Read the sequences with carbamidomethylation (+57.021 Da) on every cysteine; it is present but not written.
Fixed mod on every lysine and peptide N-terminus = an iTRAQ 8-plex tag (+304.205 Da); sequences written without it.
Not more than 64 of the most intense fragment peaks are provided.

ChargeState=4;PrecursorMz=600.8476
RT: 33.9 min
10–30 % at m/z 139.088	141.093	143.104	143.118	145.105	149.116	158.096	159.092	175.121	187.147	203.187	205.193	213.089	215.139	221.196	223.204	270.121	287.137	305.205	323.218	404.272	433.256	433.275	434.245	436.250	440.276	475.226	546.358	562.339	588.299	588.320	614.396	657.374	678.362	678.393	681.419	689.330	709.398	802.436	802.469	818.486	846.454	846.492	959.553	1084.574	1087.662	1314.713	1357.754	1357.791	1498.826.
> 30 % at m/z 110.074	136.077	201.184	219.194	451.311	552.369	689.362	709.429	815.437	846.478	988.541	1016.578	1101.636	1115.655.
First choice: QLYHLGVIEAYSGLTK 99%
Molecular formula: C97[13C]14H178N26[15N]2O30 | Theoretical neutral mass: 2399.3674 Da | Mass error: -2.5 ppm | Bonds covered: 10 of 15 | Source protein: RNA helicase (DHX9, A0ABI7WE28) | Position in protein: 250-265 | Taxon: Felis catus
Peak identities: imm Y 136.08, y1 451.31, b6 1016.58, imm H 110.07, b3 709.43, y2 552.37, b7 1115.66, b4 846.48, a7 1087.66, b5 959.55, b2 546.36, b9 1357.79, b1 433.28, y13²⁺ 846.49, a4 818.49, a3 681.42, int LT 215.14

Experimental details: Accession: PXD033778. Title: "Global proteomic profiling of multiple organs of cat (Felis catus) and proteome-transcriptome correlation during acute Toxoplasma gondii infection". Sample from Felis catus. The sample: time: 7 days post-infection. Digest: trypsin. Instrument of acquisition: TripleTOF 5600.